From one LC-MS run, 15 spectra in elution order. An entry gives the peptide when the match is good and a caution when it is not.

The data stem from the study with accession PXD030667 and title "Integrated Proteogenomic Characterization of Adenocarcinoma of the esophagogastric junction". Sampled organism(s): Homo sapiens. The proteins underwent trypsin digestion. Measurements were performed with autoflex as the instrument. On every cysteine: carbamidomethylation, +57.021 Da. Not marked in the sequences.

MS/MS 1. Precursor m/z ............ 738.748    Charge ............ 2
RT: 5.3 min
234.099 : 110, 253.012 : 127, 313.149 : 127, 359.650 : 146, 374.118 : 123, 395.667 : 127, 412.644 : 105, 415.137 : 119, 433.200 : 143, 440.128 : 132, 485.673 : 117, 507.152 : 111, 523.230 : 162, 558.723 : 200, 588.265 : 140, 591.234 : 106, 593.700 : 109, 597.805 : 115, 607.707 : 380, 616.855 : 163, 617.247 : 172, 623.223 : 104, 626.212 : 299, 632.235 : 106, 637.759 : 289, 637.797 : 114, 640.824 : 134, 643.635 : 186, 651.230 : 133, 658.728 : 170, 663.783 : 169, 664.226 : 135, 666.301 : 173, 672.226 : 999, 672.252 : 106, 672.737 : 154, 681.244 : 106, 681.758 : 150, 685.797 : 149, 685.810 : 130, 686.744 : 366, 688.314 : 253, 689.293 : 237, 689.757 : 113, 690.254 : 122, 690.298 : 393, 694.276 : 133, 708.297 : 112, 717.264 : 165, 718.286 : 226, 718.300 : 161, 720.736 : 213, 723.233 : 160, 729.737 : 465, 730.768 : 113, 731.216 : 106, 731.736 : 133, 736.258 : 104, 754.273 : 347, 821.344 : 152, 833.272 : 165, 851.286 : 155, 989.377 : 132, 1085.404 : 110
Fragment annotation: y4+ at 507.152, y6+ +SE at 723.233, y7+ +Q at 851.286, y9+ +PH at 1085.404, b5+ at 626.212, b6+ +Q at 754.273, b8++ +SE at 485.673, b10++ +DE at 607.707, b11++ +E at 672.226, y3-H2O+ at 374.118, y7-H2O+ at 833.272, b6-H2O+ at 736.258, b7-NH3++ at 412.644, b10-H3PO4++ at 558.723, p-H3PO4++ at 689.757, p-H2O++ at 729.737, int. PHQSED at 694.276, p-H3PO4++ 13C at 690.254
ID: HSS(+79.97)PHQSEDEED (0.70); else HS(+79.97)SPHQSEDEED (0.30)
Positional isomers that this scan does not fully resolve.

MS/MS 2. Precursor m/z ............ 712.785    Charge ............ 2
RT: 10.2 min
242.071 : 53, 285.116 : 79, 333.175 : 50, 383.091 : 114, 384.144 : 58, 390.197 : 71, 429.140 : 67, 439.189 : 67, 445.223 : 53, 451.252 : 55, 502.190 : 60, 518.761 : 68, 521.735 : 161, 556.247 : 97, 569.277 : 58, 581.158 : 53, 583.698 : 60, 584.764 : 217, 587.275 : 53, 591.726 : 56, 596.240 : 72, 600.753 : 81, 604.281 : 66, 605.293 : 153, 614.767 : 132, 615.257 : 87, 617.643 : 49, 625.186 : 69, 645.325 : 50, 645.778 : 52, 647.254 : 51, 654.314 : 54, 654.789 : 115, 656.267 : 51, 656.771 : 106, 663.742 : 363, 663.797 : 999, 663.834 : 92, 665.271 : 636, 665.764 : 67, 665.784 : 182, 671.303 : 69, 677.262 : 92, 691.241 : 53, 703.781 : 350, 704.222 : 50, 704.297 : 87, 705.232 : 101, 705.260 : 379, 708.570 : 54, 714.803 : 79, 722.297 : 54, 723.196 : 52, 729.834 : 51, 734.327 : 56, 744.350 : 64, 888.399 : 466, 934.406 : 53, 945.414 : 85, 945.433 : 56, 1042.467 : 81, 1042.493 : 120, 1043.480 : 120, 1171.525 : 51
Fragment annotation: y3+ +GEK at 333.175, y4+ +G at 390.197, y7+ +GSA at 605.293, y8+ +E at 734.327, y10+ +PG at 888.399, y11+ +G at 945.433, y12+ +P at 1042.493, y12++ at 521.735, y15++ +SGS(+79.97) at 677.262, b4+ at 383.091, b8+ at 691.241, y7-H2O+ at 587.275, y13-H3PO4++ at 556.247, y13-H2O++ at 596.240, y14-H3PO4++ at 584.764, b4-H3PO4+ at 285.116, b6-H3PO4+ at 439.189, b9-H3PO4+ at 722.297, p-H3PO4++ at 663.797, p-H2O++ at 703.781
ID: ASGS(+79.97)PGPGEGSAGGEK (0.98)
Mods: phosphorylation on S4
Calculated mass: 1423.5617 Da
Residues the ladder does not order: S2-S4, P7-G8, G10-A12, G14-K16

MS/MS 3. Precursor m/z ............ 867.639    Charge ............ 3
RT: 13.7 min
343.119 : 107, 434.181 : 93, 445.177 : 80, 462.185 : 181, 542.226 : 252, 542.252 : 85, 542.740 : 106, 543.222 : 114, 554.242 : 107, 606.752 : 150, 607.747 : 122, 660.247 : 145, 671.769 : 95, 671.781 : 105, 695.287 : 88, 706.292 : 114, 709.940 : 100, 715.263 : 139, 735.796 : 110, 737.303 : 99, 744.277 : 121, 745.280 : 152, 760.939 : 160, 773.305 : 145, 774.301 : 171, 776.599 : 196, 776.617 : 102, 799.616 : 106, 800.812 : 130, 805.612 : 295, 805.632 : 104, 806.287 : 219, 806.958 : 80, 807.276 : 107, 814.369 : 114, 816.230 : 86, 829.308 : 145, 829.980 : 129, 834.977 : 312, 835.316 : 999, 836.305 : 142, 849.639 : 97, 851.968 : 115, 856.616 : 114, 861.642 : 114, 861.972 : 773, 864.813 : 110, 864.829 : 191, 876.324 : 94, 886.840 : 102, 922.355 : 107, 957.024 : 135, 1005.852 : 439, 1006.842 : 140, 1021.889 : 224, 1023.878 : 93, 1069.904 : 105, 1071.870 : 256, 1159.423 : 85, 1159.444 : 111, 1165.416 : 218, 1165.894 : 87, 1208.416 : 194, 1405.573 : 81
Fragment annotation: y9++ at 542.226, y10++ +E at 606.752, y12++ +EE at 735.796, y14++ +EE at 864.829, y15++ +D at 922.355, y16++ +S(+79.97) at 1005.852, b5+ at 462.185, y4-NH3+ at 554.242, b4-H2O+ at 343.119, b7-H3PO4+ at 660.247, p-H3PO4+++ at 834.977, p-H2O+++ at 861.642, p-NH3+++ at 861.972
ID: GESSTES(+79.97)DEEEEEGCGHTHCVR (0.80)

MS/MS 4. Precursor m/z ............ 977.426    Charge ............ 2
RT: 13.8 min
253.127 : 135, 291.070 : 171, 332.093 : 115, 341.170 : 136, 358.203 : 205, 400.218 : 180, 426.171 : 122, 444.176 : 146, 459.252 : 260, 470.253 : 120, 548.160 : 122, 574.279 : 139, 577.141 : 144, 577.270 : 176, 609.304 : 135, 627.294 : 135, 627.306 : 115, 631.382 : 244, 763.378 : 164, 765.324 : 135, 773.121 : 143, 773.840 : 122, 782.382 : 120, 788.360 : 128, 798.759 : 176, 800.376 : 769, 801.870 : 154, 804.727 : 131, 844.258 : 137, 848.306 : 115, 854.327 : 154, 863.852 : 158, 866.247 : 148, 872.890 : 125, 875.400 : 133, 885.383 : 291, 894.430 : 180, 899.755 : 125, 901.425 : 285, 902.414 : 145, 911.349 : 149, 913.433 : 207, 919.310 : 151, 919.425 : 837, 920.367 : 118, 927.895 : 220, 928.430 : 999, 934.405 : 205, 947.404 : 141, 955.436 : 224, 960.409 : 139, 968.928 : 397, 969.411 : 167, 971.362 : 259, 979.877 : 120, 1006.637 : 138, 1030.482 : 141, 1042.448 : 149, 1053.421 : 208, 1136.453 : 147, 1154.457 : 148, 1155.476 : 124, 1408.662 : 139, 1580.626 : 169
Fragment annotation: y3+ +PNK at 358.203, y4+ +T at 459.252, y5+ +D at 574.279, y7+ +PE at 800.376, y8+ +T at 901.425, y16++ at 885.383, b4+ at 400.218, b8+ at 854.327, b10+ +AQ at 1053.421, b11+ +T at 1154.457, b7-H3PO4+ at 627.306, b10-H3PO4+ at 955.436, b11-H2O+ at 1136.453, b12-H3PO4++ at 577.270, p-H3PO4++ at 928.430
ID: SPSKS(+79.97)SAEAQTPEDTPNK (0.60); else SPSKSS(+79.97)AEAQTPEDTPNK (0.30); else S(+79.97)PSKSSAEAQTPEDTPNK (0.05)
Positional isomers that this scan does not fully resolve.

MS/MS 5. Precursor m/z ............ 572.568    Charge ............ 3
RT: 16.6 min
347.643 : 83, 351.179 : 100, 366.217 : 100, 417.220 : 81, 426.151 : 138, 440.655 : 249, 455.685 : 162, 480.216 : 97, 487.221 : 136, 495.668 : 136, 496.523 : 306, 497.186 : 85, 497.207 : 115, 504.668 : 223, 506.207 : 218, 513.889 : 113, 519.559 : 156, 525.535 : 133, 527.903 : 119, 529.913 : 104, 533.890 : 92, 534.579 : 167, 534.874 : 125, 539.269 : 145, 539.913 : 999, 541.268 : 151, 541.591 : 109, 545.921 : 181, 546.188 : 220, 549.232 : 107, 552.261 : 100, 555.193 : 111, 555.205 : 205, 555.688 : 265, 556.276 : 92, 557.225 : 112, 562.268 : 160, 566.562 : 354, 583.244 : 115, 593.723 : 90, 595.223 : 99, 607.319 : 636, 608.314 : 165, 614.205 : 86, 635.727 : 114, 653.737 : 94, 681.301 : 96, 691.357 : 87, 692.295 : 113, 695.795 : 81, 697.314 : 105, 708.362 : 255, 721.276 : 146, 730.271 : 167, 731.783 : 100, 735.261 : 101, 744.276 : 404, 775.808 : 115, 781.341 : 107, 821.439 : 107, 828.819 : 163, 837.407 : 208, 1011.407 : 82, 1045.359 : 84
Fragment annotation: y3+ +HPL at 366.217, y6+ +PGS at 607.319, y7+ +T at 708.362, y8+ +E at 837.407, y10++ +HE at 552.261, b8++ at 504.668, b9++ +T at 555.193, b13++ at 744.276, b8-H3PO4++ at 455.685, b8-H2O++ at 495.668, b9-H3PO4+ at 1011.407, b9-H3PO4++ at 506.207, b9-H2O++ at 546.188, b10-NH3++ at 595.223, b11-H3PO4++ at 583.244, b13-H2O++ at 735.261, p-H3PO4+++ at 539.913, p-H2O+++ at 566.562
ID: RDSSS(+79.97)HEETPGSHPL (0.45); else RDSS(+79.97)SHEETPGSHPL (0.30); else RDS(+79.97)SSHEETPGSHPL (0.25)
Positional isomers that this scan does not fully resolve.

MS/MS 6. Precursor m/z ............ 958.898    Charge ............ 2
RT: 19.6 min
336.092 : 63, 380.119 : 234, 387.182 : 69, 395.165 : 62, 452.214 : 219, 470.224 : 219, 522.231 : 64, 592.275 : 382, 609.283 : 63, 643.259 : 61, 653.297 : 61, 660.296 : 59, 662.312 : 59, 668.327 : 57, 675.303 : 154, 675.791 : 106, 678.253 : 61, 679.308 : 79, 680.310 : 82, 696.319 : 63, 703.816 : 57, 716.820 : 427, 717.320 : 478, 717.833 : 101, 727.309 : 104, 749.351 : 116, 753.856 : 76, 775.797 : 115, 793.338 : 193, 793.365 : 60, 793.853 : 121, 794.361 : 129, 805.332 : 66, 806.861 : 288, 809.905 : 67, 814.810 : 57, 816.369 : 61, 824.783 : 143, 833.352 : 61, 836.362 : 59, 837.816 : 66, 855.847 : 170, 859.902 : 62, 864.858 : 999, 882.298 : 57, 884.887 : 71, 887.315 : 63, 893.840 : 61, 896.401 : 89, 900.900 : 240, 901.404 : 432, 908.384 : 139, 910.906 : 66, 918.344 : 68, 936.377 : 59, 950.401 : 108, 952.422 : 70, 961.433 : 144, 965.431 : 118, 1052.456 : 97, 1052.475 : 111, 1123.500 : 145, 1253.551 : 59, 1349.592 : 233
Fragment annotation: y5+ at 592.275, y6+ +S at 679.308, y7+ +N at 793.338, y9+ +AT at 965.431, y10+ +S at 1052.475, y11+ +A at 1123.500, y13+ +PE at 1349.592, y13++ at 675.303, y16++ +PTT(+79.97) at 864.858, y17++ +S at 908.384, b4+ at 387.182, y14-H3PO4++ at 716.820, y16-H2O++ at 855.847, b5-H3PO4+ at 470.224, b7-H3PO4+ at 696.319, p-NH3++ at 950.401, int. PTT(+79.97) at 380.119, y14-H3PO4++ 13C at 717.320
ID: TSPTT(+79.97)PEASATNSPCTSK (0.98)
Mods: phosphorylation on T5
Calculated mass: 1915.7871 Da
Residues the ladder does not order: P3-T4, P6-E7, A10-T11, P14-K18

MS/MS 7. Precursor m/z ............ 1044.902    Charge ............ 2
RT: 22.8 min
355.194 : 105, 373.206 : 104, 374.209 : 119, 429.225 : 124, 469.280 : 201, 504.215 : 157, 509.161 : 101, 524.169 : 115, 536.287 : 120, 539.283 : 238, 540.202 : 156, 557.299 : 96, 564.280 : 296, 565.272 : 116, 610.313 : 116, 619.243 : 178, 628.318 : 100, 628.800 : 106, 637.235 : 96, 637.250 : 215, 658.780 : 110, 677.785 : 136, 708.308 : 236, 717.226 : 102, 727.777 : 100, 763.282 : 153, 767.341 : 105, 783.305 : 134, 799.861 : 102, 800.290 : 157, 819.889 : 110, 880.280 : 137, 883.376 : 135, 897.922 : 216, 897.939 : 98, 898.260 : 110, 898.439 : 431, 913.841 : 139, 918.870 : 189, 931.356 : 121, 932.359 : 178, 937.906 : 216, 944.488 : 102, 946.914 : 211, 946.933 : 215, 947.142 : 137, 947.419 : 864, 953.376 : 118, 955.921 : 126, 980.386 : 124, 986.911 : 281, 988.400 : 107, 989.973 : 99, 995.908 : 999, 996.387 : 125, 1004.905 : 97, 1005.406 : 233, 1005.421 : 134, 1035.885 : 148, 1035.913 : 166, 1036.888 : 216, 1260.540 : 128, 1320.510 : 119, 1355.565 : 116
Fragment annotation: y3+ +PEK at 373.206, y4+ +S(+79.97) at 540.202, y5+ +P at 637.250, y6+ +A at 708.308, b5+ at 564.280, b7+ +S(+79.97)S(+79.97) at 898.260, y3-H2O+ at 355.194, y5-H3PO4+ at 539.283, y5-H2O+ at 619.243, y6-H3PO4+ at 610.313, y8-H2O+ at 947.419, y11-H3PO4+ at 1260.540, b7-H3PO4+ at 800.290, b7-H2O+ at 880.280, b12-H3PO4++ at 677.785, p-H3PO4++ at 995.908, p-H2O++ at 1035.885
ID: SPLEHS(+79.97)S(+79.97)PEKEAPS(+79.97)PEK (0.45); else S(+79.97)PLEHSS(+79.97)PEKEAPS(+79.97)PEK (0.40); else S(+79.97)PLEHS(+79.97)SPEKEAPS(+79.97)PEK (0.05)
Positional isomers that this scan does not fully resolve.

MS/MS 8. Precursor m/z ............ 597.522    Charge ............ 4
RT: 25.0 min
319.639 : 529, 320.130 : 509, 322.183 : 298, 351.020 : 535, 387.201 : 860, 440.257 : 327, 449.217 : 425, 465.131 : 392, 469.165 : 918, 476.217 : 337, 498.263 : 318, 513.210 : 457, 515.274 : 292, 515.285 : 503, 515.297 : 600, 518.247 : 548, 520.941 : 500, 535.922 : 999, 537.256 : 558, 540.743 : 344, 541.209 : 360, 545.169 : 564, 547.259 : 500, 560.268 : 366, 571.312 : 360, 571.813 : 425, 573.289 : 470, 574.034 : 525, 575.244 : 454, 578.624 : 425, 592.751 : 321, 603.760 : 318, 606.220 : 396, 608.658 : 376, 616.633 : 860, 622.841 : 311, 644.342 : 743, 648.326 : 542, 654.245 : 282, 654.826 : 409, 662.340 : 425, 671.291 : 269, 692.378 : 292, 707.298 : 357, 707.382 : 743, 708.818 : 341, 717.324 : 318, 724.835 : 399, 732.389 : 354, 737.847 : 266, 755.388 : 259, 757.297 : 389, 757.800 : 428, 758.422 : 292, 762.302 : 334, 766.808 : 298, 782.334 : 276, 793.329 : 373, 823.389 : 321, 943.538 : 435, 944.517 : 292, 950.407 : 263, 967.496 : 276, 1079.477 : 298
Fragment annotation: y3+ +PDR at 387.201, y4+ +K at 515.297, y5+ +E at 644.342, y8+ +SVL at 943.538, y10++ +PT at 571.312, y11++ +S(+79.97) at 654.826, y14+++ +PAE at 535.922, y15+++ +K at 578.624, y16+++ +N at 616.633, b4+ at 469.165, b6+ +AN at 654.245, b7+ +K at 782.334, b10+ +PAE at 1079.477, y4-NH3+ at 498.263, b14-H3PO4++ at 717.324, b14-H2O++ at 757.297, b14-NH3++ at 757.800, b16-H3PO4++ at 823.389, y10++ 13C at 571.813
ID: SDEHANKPAES(+79.97)PTSVLEKPDR (0.95)
Mods: phosphorylation on S11
Calculated mass: 2386.0802 Da
Residues the ladder does not order: S1-H4, P8-E10, P12-T13, S14-L16, P19-R21

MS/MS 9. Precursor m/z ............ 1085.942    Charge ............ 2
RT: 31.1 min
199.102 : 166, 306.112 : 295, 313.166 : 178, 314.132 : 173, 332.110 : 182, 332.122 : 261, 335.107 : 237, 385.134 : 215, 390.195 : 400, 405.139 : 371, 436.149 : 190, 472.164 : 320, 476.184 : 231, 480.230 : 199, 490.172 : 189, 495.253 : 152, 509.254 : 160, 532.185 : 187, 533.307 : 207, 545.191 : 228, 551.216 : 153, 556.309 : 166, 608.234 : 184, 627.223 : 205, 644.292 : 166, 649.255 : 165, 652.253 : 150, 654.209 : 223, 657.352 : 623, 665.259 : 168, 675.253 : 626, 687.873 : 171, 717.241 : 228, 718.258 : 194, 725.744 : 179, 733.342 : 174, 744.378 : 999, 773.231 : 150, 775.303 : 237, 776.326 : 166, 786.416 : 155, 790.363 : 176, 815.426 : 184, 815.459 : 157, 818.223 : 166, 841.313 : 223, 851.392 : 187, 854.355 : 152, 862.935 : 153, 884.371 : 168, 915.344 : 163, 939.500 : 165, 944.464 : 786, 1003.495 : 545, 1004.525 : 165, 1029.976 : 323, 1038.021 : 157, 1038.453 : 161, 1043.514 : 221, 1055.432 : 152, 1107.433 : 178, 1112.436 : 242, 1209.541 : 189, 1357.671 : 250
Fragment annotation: y3+ +NEK at 390.195, y6+ +PAV at 657.352, y7+ +S at 744.378, y8+ +A at 815.426, y9+ +E at 944.464, y10+ +V at 1043.514, b4+ at 405.139, b5+ +A at 476.184, b8-H3PO4+ at 717.241, a3+ at 306.112, int. PES at 314.132
ID: SDMAAGS(+79.97)DPESVEASPAVNEK (0.60); else SDMAAGSDPES(+79.97)VEASPAVNEK (0.25)
Positional isomers that this scan does not fully resolve.

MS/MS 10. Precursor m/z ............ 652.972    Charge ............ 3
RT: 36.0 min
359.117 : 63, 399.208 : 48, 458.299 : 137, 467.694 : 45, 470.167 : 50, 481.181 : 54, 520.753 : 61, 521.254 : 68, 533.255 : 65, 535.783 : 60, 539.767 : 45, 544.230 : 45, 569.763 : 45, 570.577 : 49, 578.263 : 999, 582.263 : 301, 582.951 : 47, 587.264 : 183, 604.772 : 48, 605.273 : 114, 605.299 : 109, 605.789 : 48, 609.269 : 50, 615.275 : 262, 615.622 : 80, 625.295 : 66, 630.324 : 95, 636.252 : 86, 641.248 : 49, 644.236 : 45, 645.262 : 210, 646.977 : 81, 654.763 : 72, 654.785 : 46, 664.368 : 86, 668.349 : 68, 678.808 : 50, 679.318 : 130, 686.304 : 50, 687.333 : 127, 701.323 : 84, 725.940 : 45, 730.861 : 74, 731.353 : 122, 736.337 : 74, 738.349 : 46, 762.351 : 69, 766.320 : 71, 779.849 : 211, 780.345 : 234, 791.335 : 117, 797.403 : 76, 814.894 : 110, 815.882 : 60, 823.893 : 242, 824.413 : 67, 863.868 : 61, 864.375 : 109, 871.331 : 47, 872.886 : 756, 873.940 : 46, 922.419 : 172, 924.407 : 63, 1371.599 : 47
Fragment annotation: y4+ at 458.299, y5+ +S(+79.97) at 625.295, y6+ +H at 762.351, y11++ at 678.808, y12++ +D at 736.337, y13++ +S at 779.849, y14++ +W at 872.886, y14+++ at 582.263, y15++ +V at 922.419, b6+ at 738.349, y6-H3PO4+ at 664.368, y12-H3PO4++ at 687.333, y13-H3PO4++ at 730.861, y14-H3PO4++ at 823.893, y14-H2O++ at 863.868, y14-NH3++ at 864.375, b12-H3PO4++ at 701.323, p-H2O+++ at 646.977, y13++ 13C at 780.345
ID: LVWSDHSQELHS(+79.97)PTLK (0.99)
Mods: phosphorylation on S12
Calculated mass: 1955.9142 Da
Residues the ladder does not order: S7-L10, P13-K16

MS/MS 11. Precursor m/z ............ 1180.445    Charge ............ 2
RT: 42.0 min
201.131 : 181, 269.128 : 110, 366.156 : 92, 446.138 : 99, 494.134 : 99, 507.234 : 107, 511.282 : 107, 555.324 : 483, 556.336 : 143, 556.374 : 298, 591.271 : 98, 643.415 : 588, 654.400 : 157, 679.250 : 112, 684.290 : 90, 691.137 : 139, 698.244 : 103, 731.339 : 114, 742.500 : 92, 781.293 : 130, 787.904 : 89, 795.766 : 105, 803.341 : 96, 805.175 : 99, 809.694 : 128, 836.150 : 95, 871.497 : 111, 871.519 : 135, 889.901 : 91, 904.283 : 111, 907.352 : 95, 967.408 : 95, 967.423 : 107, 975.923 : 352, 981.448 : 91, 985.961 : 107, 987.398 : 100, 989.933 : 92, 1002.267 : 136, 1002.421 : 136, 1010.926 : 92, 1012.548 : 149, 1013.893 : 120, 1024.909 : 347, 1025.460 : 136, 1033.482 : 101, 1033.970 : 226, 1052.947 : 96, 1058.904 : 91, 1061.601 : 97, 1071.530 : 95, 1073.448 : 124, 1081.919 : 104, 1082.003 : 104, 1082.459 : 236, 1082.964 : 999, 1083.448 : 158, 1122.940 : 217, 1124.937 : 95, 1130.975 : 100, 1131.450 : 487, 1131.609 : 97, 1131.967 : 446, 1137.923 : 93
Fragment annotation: y5+ at 556.374, y6+ +S at 643.415, y8+ +EV at 871.519, y10+ +EM at 1131.609, y18++ at 1024.909, b6+ at 691.137, b7+ +N at 805.175, y18-H3PO4++ at 975.923, b10-H3PO4+ at 1002.267, p-H3PO4++ at 1131.450
ID: S(+79.97)GSPS(+79.97)DNS(+79.97)GAEEMEVSLAKPK (0.40); else SGS(+79.97)PS(+79.97)DNS(+79.97)GAEEMEVSLAKPK (0.20)
Positional isomers that this scan does not fully resolve.

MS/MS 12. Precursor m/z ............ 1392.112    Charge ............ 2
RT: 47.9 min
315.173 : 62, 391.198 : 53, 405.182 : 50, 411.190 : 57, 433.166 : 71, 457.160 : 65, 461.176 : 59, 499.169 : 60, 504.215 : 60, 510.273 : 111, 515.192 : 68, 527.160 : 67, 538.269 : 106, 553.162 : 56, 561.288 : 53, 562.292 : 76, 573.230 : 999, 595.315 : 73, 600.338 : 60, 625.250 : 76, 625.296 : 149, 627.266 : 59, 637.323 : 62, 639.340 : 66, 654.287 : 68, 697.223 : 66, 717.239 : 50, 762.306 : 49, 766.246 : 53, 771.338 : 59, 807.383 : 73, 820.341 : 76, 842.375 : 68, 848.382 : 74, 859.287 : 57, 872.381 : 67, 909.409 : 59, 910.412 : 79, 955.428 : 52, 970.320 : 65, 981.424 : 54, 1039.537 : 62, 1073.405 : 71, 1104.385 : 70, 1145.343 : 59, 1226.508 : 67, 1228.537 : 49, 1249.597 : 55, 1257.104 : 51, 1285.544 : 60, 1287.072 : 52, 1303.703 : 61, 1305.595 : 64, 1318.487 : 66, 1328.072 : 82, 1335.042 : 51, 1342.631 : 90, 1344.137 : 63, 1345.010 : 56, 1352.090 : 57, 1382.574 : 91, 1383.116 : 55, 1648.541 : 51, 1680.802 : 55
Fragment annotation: y4+ at 510.273, y5+ +D at 625.296, y11+ at 1285.544, y12+ +P at 1382.574, y24++ at 1305.595, b11+ at 1039.537, p-H3PO4++ at 1342.631, p-NH3++ at 1383.116
ID: GDLAFGAPGPRPPS(+79.97)PFDDPADDPEHK at M+1 (0.60)

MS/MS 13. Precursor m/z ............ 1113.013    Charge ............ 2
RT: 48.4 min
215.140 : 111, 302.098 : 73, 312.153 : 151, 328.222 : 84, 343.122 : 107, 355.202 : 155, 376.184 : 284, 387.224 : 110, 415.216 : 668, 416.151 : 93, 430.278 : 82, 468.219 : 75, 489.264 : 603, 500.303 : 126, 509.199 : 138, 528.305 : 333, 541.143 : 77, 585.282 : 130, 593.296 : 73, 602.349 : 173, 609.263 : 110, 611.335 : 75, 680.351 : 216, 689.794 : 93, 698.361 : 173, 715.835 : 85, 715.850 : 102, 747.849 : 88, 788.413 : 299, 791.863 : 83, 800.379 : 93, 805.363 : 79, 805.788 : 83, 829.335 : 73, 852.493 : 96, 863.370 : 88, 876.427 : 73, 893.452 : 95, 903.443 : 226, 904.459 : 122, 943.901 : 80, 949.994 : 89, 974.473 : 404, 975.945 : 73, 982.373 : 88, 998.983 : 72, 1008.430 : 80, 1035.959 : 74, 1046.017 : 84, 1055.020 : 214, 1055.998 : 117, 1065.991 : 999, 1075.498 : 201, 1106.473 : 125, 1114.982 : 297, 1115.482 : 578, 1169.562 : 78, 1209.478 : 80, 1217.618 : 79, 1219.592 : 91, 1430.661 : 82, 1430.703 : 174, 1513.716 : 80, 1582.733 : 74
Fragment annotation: y3+ +DNK at 376.184, y4+ +L at 489.264, y5+ +I at 602.349, y7+ +GE at 788.413, y8+ +D at 903.443, y9+ +A at 974.473, y12+ +GSV at 1217.618, b2+ +LT at 215.140, b4+ +AE at 415.216, b5+ +L at 528.305, b9+ at 1008.430, y16-H3PO4++ at 800.379, b7-H3PO4+ at 698.361, a4+ at 387.224, int. DGE at 302.098
ID: LTAELST(+79.97)PDGSVADGEILDNK (0.75); else LTAELS(+79.97)TPDGSVADGEILDNK (0.25)
Positional isomers that this scan does not fully resolve.

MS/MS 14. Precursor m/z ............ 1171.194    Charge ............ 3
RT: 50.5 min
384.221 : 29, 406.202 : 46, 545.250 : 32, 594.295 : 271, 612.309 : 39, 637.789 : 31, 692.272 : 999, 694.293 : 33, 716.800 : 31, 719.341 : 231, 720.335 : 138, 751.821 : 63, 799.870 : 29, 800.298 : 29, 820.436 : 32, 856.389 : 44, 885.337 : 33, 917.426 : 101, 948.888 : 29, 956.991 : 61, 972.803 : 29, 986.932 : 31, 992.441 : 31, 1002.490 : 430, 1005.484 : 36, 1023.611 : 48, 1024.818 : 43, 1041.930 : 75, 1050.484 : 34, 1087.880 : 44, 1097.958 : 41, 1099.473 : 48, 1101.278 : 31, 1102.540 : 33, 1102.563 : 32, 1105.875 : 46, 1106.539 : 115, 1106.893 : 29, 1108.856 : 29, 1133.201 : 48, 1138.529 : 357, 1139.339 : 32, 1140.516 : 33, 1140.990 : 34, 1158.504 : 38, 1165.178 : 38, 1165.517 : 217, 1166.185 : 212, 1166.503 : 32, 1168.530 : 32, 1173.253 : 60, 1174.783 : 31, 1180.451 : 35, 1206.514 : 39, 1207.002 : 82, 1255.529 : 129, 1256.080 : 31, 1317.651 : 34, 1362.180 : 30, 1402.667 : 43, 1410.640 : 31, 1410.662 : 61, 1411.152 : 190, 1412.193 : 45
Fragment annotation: y4+ at 406.202, y7+ +PTN(+0.98) at 719.341, y10+ +PSV at 1002.490, y13+ +SEV at 1317.651, y19++ at 956.991, y27++ at 1410.640, b6+ at 692.272, b8+ +PK at 917.426, b11+ +PGS at 1158.504, b13++ +NC at 716.800, b14++ +S(+79.97) at 800.298, b20++ at 1097.958, b23++ +SEV at 1255.529, y22-H2O++ at 1168.530, b6-H3PO4+ at 594.295, b11-H2O+ at 1140.516, b19-H3PO4++ at 992.441, p-H3PO4+++ at 1138.529, p-H2O+++ at 1165.178, p-NH3+++ at 1165.517
ID: RVS(+79.97)GPDPKPGSNCS(+79.97)PAQSVLSEVPSVPTN(+0.98)GMAK (0.75)

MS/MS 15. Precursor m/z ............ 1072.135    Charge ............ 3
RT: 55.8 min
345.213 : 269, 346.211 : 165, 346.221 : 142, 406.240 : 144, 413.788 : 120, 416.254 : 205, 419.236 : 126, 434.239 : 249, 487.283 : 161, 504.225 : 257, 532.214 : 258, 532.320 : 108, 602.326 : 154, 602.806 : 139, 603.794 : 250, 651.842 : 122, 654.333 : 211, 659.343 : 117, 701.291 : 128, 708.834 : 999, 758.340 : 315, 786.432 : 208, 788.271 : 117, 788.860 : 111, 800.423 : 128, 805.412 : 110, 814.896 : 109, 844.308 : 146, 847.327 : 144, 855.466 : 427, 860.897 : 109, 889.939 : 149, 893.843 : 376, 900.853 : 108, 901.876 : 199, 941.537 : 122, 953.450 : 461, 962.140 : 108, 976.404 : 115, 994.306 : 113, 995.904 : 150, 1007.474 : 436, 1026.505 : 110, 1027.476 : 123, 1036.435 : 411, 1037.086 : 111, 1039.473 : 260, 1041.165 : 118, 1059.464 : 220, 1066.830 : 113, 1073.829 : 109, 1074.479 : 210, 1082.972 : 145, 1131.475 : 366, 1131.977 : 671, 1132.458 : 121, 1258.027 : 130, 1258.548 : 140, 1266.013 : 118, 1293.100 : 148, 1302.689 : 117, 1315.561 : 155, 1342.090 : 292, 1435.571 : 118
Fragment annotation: y3+ +PTK at 345.213, y4+ +A at 416.254, y5+ +A at 487.283, y8+ +AEV at 786.432, y20++ at 1131.475, y23++ +GPV at 1258.027, y25++ +PA at 1342.090, b5+ at 532.214, b10+ at 953.450, y10-H2O+ at 1026.505, y10-NH3+ at 1027.476, y25-H3PO4++ at 1293.100, b5-H3PO4+ at 434.239, b7-H3PO4+ at 602.326, b8-H3PO4+ at 659.343, b10-H3PO4+ at 855.466, p-H3PO4+++ at 1039.473, y20++ 13C at 1131.977
ID: GS(+79.97)PPLPAGPVPSQDITLS(+79.97)S(+79.97)EEEAEVAAPTK (0.35); else GS(+79.97)PPLPAGPVPSQDIT(+79.97)LS(+79.97)SEEEAEVAAPTK (0.25); else GS(+79.97)PPLPAGPVPSQDIT(+79.97)LSS(+79.97)EEEAEVAAPTK (0.20); else GS(+79.97)PPLPAGPVPS(+79.97)QDITLS(+79.97)SEEEAEVAAPTK (0.05)
Positional isomers that this scan does not fully resolve.